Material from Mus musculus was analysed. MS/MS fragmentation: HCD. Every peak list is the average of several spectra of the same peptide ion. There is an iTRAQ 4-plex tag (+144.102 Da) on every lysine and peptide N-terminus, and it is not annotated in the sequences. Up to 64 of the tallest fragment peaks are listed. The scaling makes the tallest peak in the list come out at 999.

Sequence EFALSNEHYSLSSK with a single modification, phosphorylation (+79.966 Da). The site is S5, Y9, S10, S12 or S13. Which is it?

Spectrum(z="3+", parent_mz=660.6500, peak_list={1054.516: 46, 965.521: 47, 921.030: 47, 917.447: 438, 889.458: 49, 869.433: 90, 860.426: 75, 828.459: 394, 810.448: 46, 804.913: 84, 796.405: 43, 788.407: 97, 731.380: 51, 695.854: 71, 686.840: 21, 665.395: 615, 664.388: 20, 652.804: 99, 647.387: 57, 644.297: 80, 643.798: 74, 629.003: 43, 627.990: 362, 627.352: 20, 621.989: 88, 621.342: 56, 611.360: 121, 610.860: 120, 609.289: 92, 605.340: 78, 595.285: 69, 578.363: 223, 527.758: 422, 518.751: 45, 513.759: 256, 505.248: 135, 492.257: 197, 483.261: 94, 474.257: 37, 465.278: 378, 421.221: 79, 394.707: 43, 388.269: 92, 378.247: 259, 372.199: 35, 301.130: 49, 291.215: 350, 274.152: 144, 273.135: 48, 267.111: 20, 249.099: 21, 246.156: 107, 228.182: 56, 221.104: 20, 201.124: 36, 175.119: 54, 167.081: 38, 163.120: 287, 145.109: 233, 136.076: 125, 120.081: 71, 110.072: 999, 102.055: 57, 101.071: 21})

It sits on S5: EFALS(+79.97)NEHYSLSSK. Supporting ion data: y7^2 at 483.261, y6 at 828.459 and y7 at 965.521. Fit: S5, not Y9. Evidence: y7^2 at 483.261, y5 at 665.395 and y6 at 828.459. Fits S5. Does not fit S10. The fragment evidence, y3 at 465.278, y5 at 665.395 and y6 at 828.459, agrees with S5 but not with S12.

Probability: 0.99
Identified fragments: {"y1 +K": 291.215, "y2 +S": 378.247, "y3 +S": 465.278, "y4 +L": 578.363, "y5 +S": 665.395, "y6 +Y": 828.459, "y7 +H": 965.521, "y7^2": 483.261, "b1 +E": 274.152, "b2 +F": 421.221, "b3 +A": 492.257, "b4 +L": 605.340, "y5-H2O": 647.387, "y6-H2O": 810.448, "y11-H3PO4^2": 695.854, "y12-H3PO4^2": 731.380, "y13-H3PO4^2": 804.913, "b6-H3PO4": 788.407, "b7-H3PO4": 917.447, "b8-H3PO4": 1054.516, "b8-H3PO4^2": 527.758, "b9-H3PO4^2": 609.289, "b10-H3PO4^2": 652.804, "a1": 246.156, "prec-H3PO4^3": 627.990, "internal SL": 201.124, "internal EH-H2O": 249.099, "internal EH": 267.111, "internal HY-CO": 273.135, "internal HY": 301.130, "imm E": 102.055, "imm H": 110.072, "imm F": 120.081, "imm Y": 136.076, "tag ion": 145.109}